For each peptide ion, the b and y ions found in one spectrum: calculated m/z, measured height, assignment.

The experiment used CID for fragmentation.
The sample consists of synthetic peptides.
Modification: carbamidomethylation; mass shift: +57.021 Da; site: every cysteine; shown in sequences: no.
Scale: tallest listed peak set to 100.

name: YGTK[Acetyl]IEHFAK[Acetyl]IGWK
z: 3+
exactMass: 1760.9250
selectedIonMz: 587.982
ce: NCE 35
ions:
  - [221.092, 8, "b2"]
  - [303.168, 1, "b5^2"]
  - [322.140, 5, "b3"]
  - [333.192, 5, "y2"]
  - [337.205, 2, "y5^2"]
  - [367.690, 4, "b6^2"]
  - [372.724, 3, "y6^2"]
  - [390.214, 15, "y3"]
  - [436.219, 6, "b7^2"]
  - [446.258, 14, "y7^2"]
  - [492.245, 4, "b4"]
  - [503.298, 20, "y4"]
  - [514.787, 62, "y8^2"]
  - [545.272, 20, "b9^2"]
  - [579.309, 56, "y9^2"]
  - [605.329, 4, "b5"]
  - [630.325, 10, "b10^2"]
  - [635.851, 60, "y10^2"]
  - [673.403, 17, "y5"]
  - [686.867, 5, "b11^2"]
  - [715.377, 5, "b12^2"]
  - [720.904, 59, "y11^2"]
  - [734.372, 5, "b6"]
  - [744.440, 25, "y6"]
  - [771.427, 75, "y12^2"]
  - [799.938, 100, "y13^2"]
  - [808.417, 8, "b13^2"]
  - [871.431, 5, "b7"]
  - [891.509, 18, "y7"]
  - [1028.568, 6, "y8"]
  - [1089.536, 2, "b9"]

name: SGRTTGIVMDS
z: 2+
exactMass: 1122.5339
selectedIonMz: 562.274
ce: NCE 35
ions:
  - [221.077, 14, "y2"]
  - [301.162, 1, "b3"]
  - [352.117, 22, "y3"]
  - [386.719, 14, "b8^2"]
  - [402.210, 2, "b4"]
  - [451.186, 25, "y4"]
  - [452.239, 22, "b9^2"]
  - [503.257, 4, "b5"]
  - [509.753, 100, "b10^2"]
  - [518.758, 3, "y10^2"]
  - [621.291, 2, "y6"]
  - [673.363, 55, "b7"]
  - [722.339, 1, "y7"]
  - [772.431, 64, "b8"]
  - [903.472, 30, "b9"]
  - [1018.499, 1, "b10"]

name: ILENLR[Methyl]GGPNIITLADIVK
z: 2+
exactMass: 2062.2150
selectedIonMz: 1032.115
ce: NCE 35
ions:
  - [356.218, 1, "b3"]
  - [359.265, 16, "y3"]
  - [470.261, 4, "b4"]
  - [474.292, 15, "y4"]
  - [539.804, 11, "b10^2"]
  - [545.329, 24, "y5"]
  - [550.340, 4, "y10^2"]
  - [583.345, 6, "b5"]
  - [596.346, 26, "b11^2"]
  - [598.866, 2, "y11^2"]
  - [627.377, 5, "y12^2"]
  - [652.888, 9, "b12^2"]
  - [655.888, 2, "y13^2"]
  - [658.413, 10, "y6"]
  - [703.412, 25, "b13^2"]
  - [753.462, 25, "b6"]
  - [759.461, 33, "y7"]
  - [759.954, 21, "b14^2"]
  - [795.472, 13, "b15^2"]
  - [797.488, 10, "y15^2"]
  - [810.483, 7, "b7"]
  - [852.986, 52, "b16^2"]
  - [854.509, 45, "y16^2"]
  - [867.505, 21, "b8"]
  - [872.545, 24, "y8"]
  - [909.528, 28, "b17^2"]
  - [919.031, 8, "y17^2"]
  - [959.062, 13, "b18^2"]
  - [964.557, 3, "b9"]
  - [975.573, 5, "y18^2"]
  - [985.629, 6, "y9"]
  - [1078.600, 27, "b10"]
  - [1191.684, 62, "b11"]
  - [1196.725, 9, "y11"]
  - [1253.746, 5, "y12"]
  - [1304.769, 100, "b12"]
  - [1310.768, 23, "y13"]
  - [1405.816, 21, "b13"]
  - [1480.885, 4, "y14"]
  - [1518.900, 19, "b14"]
  - [1589.937, 16, "b15"]
  - [1704.964, 41, "b16"]
  - [1708.012, 2, "y16"]
  - [1818.048, 20, "b17"]
  - [1917.117, 5, "b18"]

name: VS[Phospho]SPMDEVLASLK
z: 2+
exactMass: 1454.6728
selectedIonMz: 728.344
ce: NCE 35
ions:
  - [260.197, 10, "y2"]
  - [267.074, 2, "b2"]
  - [315.713, 4, "y6^2"]
  - [347.229, 40, "y3"]
  - [354.106, 26, "b3"]
  - [380.234, 1, "y7^2"]
  - [418.266, 40, "y4"]
  - [437.748, 5, "y8^2"]
  - [451.159, 7, "b4"]
  - [503.268, 18, "y9^2"]
  - [531.350, 45, "y5"]
  - [551.794, 40, "y10^2"]
  - [582.199, 13, "b5"]
  - [595.310, 12, "y11^2"]
  - [630.419, 75, "y6"]
  - [678.809, 54, "y12^2"]
  - [697.226, 55, "b6"]
  - [759.461, 43, "y7"]
  - [874.488, 59, "y8"]
  - [925.337, 6, "b8"]
  - [1005.529, 10, "y9"]
  - [1038.421, 11, "b9"]
  - [1102.581, 100, "y10"]
  - [1109.458, 14, "b10"]
  - [1189.613, 2, "y11"]
  - [1196.490, 14, "b11"]
  - [1309.575, 11, "b12"]
  - [1356.612, 2, "y12"]

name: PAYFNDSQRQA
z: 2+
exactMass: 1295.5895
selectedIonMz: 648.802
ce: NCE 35
ions:
  - [218.114, 6, "y2"]
  - [332.160, 46, "b3"]
  - [352.670, 1, "y6^2"]
  - [374.215, 17, "y3"]
  - [479.229, 15, "b4"]
  - [483.225, 5, "y8^2"]
  - [502.273, 24, "y4"]
  - [540.249, 39, "b9^2"]
  - [564.757, 24, "y9^2"]
  - [589.305, 76, "y5"]
  - [593.272, 17, "b5"]
  - [600.276, 9, "y10^2"]
  - [604.278, 100, "b10^2"]
  - [704.332, 40, "y6"]
  - [708.299, 40, "b6"]
  - [795.331, 1, "b7"]
  - [818.375, 67, "y7"]
  - [923.389, 4, "b8"]
  - [965.444, 62, "y8"]
  - [1079.490, 18, "b9"]
  - [1128.507, 56, "y9"]
  - [1199.544, 8, "y10"]

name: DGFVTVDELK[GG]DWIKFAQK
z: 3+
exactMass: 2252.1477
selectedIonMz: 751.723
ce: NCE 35
ions:
  - [275.171, 3, "y2"]
  - [320.124, 5, "b3"]
  - [419.193, 3, "b4"]
  - [493.277, 1, "y4"]
  - [518.285, 1, "y8^2"]
  - [520.240, 2, "b5"]
  - [621.372, 2, "y5"]
  - [639.354, 4, "y9^2"]
  - [695.896, 2, "y10^2"]
  - [734.456, 3, "y6"]
  - [760.417, 2, "y11^2"]
  - [817.930, 10, "y12^2"]
  - [867.465, 16, "y13^2"]
  - [917.989, 100, "y14^2"]
  - [920.535, 2, "y7"]
  - [967.523, 15, "y15^2"]
  - [1041.057, 3, "y16^2"]

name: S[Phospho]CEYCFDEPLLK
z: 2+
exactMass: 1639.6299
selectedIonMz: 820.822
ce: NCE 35
ions:
  - [260.197, 10, "y2"]
  - [328.036, 17, "b2"]
  - [357.705, 4, "y6^2"]
  - [373.281, 8, "y3"]
  - [431.239, 8, "y7^2"]
  - [457.079, 85, "b3"]
  - [470.334, 87, "y4"]
  - [511.255, 6, "y8^2"]
  - [592.786, 31, "y9^2"]
  - [599.376, 55, "y5"]
  - [620.142, 29, "b4"]
  - [657.308, 14, "y10^2"]
  - [714.403, 90, "y6"]
  - [737.323, 22, "y11^2"]
  - [780.173, 49, "b5"]
  - [861.472, 76, "y7"]
  - [927.241, 16, "b6"]
  - [1021.502, 100, "y8"]
  - [1042.268, 15, "b7"]
  - [1171.311, 9, "b8"]
  - [1184.566, 88, "y9"]
  - [1313.608, 9, "y10"]
  - [1381.448, 9, "b10"]
  - [1494.532, 17, "b11"]

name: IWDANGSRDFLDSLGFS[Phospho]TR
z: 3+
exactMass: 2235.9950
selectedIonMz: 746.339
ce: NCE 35
ions:
  - [276.167, 6, "y2"]
  - [295.620, 2, "y4^2"]
  - [300.171, 9, "b2"]
  - [380.673, 2, "y6^2"]
  - [415.198, 8, "b3"]
  - [424.189, 3, "y7^2"]
  - [443.165, 7, "y3"]
  - [481.703, 2, "y8^2"]
  - [486.235, 8, "b4"]
  - [508.233, 6, "b9^2"]
  - [538.245, 5, "y9^2"]
  - [581.767, 12, "b10^2"]
  - [590.233, 14, "y4"]
  - [600.278, 5, "b5"]
  - [611.779, 11, "y10^2"]
  - [638.309, 15, "b11^2"]
  - [647.255, 100, "y5"]
  - [657.299, 6, "b6"]
  - [669.292, 7, "y11^2"]
  - [695.823, 28, "b12^2"]
  - [739.339, 1, "b13^2"]
  - [760.339, 9, "y6"]
  - [790.859, 27, "y13^2"]
  - [795.881, 25, "b14^2"]
  - [819.370, 11, "y14^2"]
  - [824.392, 10, "b15^2"]
  - [847.371, 14, "y7"]
  - [876.391, 14, "y15^2"]
  - [897.926, 10, "b16^2"]
  - [900.432, 2, "b8"]
  - [911.910, 14, "y16^2"]
  - [962.398, 21, "y8"]
  - [969.423, 30, "y17^2"]
  - [981.425, 1, "b17^2"]
  - [1015.459, 3, "b9"]
  - [1031.949, 4, "b18^2"]
  - [1062.463, 15, "y18^2"]
  - [1075.482, 5, "y9"]
  - [1162.528, 4, "b10"]
  - [1275.612, 3, "b11"]
  - [1390.639, 1, "b12"]
  - [1477.671, 1, "b13"]

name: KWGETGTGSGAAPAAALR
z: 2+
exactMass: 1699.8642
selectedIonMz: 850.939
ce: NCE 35
ions:
  - [288.203, 3, "y2"]
  - [315.182, 6, "b2"]
  - [359.240, 11, "y3"]
  - [372.203, 3, "b3"]
  - [430.277, 13, "y4"]
  - [501.314, 13, "y5"]
  - [550.296, 2, "y13^2"]
  - [552.259, 11, "b12^2"]
  - [598.367, 100, "y6"]
  - [600.786, 3, "b13^2"]
  - [602.293, 11, "b5"]
  - [659.315, 10, "b6"]
  - [665.341, 2, "y15^2"]
  - [669.404, 51, "y7"]
  - [671.823, 5, "b15^2"]
  - [693.852, 2, "y16^2"]
  - [707.341, 3, "b16^2"]
  - [740.441, 21, "y8"]
  - [760.362, 17, "b7"]
  - [763.884, 2, "b17^2"]
  - [786.892, 81, "y17^2"]
  - [797.463, 52, "y9"]
  - [817.384, 11, "b8"]
  - [884.495, 32, "y10"]
  - [904.416, 16, "b9"]
  - [941.516, 84, "y11"]
  - [961.437, 6, "b10"]
  - [1032.474, 16, "b11"]
  - [1042.564, 35, "y12"]
  - [1099.585, 76, "y13"]
  - [1103.512, 40, "b12"]
  - [1200.633, 94, "y14"]
  - [1271.601, 6, "b14"]
  - [1329.676, 10, "y15"]
  - [1342.639, 5, "b15"]
  - [1386.697, 89, "y16"]
  - [1413.676, 8, "b16"]
  - [1526.760, 13, "b17"]
  - [1572.776, 16, "y17"]

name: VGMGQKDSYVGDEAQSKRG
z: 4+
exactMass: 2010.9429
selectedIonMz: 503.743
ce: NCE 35
ions:
  - [157.097, 1, "b2"]
  - [323.685, 4, "y6^2"]
  - [349.512, 8, "y10^3"]
  - [358.673, 1, "b7^2"]
  - [388.206, 7, "y7^2"]
  - [402.189, 2, "b8^2"]
  - [403.867, 2, "y11^3"]
  - [432.877, 1, "y12^3"]
  - [445.720, 6, "y8^2"]
  - [447.267, 2, "y4"]
  - [471.220, 3, "y13^3"]
  - [473.218, 5, "b5"]
  - [474.231, 53, "y9^2"]
  - [483.721, 7, "b9^2"]
  - [523.765, 39, "y10^2"]
  - [533.255, 7, "b10^2"]
  - [556.604, 1, "y15^3"]
  - [575.611, 42, "y16^3"]
  - [594.277, 2, "b17^3"]
  - [601.313, 6, "b6"]
  - [605.297, 9, "y11^2"]
  - [619.280, 24, "b12^2"]
  - [638.299, 100, "y18^3"]
  - [648.813, 4, "y12^2"]
  - [683.801, 2, "b13^2"]
  - [706.326, 2, "y13^2"]
  - [803.372, 2, "b8"]
  - [966.435, 5, "b9"]

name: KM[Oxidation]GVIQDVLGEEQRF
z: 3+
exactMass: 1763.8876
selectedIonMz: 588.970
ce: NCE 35
ions:
  - [166.086, 1, "y1"]
  - [290.148, 1, "y4^2"]
  - [322.187, 13, "y2"]
  - [337.189, 2, "b6^2"]
  - [354.669, 2, "y5^2"]
  - [383.180, 10, "y6^2"]
  - [394.702, 8, "b7^2"]
  - [432.228, 9, "b4"]
  - [439.722, 35, "y7^2"]
  - [444.236, 27, "b8^2"]
  - [450.246, 30, "y3"]
  - [489.256, 6, "y8^2"]
  - [500.778, 87, "b9^2"]
  - [529.289, 29, "b10^2"]
  - [545.312, 9, "b5"]
  - [546.770, 4, "y9^2"]
  - [579.289, 28, "y4"]
  - [593.810, 3, "b11^2"]
  - [610.799, 1, "y10^2"]
  - [658.332, 35, "b12^2"]
  - [667.341, 3, "y11^2"]
  - [673.370, 3, "b6"]
  - [708.331, 19, "y5"]
  - [722.361, 27, "b13^2"]
  - [745.386, 2, "y13^2"]
  - [765.353, 100, "y6"]
  - [788.397, 8, "b7"]
  - [800.412, 96, "b14^2"]
  - [818.904, 2, "y14^2"]
  - [878.437, 32, "y7"]
  - [887.466, 23, "b8"]
  - [977.505, 3, "y8"]
  - [1000.550, 7, "b9"]
  - [1057.571, 2, "b10"]
  - [1092.532, 1, "y9"]

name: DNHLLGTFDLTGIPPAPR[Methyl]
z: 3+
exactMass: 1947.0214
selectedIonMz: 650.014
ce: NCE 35
ions:
  - [227.642, 1, "y4^2"]
  - [276.169, 24, "y5^2"]
  - [286.187, 1, "y2"]
  - [332.711, 1, "y6^2"]
  - [454.277, 6, "y4"]
  - [551.330, 100, "y5"]
  - [563.780, 3, "b10^2"]
  - [593.304, 2, "b5"]
  - [599.335, 1, "y11^2"]
  - [614.304, 11, "b11^2"]
  - [642.815, 2, "b12^2"]
  - [664.414, 3, "y6"]
  - [699.357, 80, "b13^2"]
  - [721.436, 8, "y7"]
  - [747.883, 2, "b14^2"]
  - [822.483, 2, "y8"]
  - [831.928, 3, "b16^2"]
  - [859.983, 1, "y16^2"]
  - [917.005, 6, "y17^2"]
  - [1284.622, 2, "b12"]
  - [1397.706, 11, "b13"]

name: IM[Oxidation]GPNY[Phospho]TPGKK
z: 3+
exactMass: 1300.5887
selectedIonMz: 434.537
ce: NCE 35
ions:
  - [147.113, 3, "y1"]
  - [215.145, 12, "y4^2"]
  - [261.127, 14, "b2"]
  - [265.668, 8, "y5^2"]
  - [275.208, 2, "y2"]
  - [318.148, 4, "b3"]
  - [332.229, 5, "y3"]
  - [387.183, 22, "y6^2"]
  - [415.201, 13, "b4"]
  - [429.282, 100, "y4"]
  - [444.205, 3, "y7^2"]
  - [492.731, 11, "y8^2"]
  - [521.242, 73, "y9^2"]
  - [529.244, 9, "b5"]
  - [530.330, 13, "y5"]
  - [594.760, 51, "y10^2"]
  - [772.274, 11, "b6"]
  - [773.359, 11, "y6"]
  - [873.321, 5, "b7"]
  - [887.402, 2, "y7"]

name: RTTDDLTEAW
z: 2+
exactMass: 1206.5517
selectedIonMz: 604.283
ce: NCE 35
ions:
  - [205.097, 30, "y1"]
  - [258.156, 2, "b2"]
  - [276.134, 24, "y2"]
  - [402.198, 1, "b7^2"]
  - [405.177, 5, "y3"]
  - [466.720, 11, "b8^2"]
  - [474.231, 2, "b4"]
  - [502.238, 32, "b9^2"]
  - [506.225, 8, "y4"]
  - [589.258, 2, "b5"]
  - [702.342, 14, "b6"]
  - [803.389, 14, "b7"]
  - [932.432, 46, "b8"]
  - [1003.469, 100, "b9"]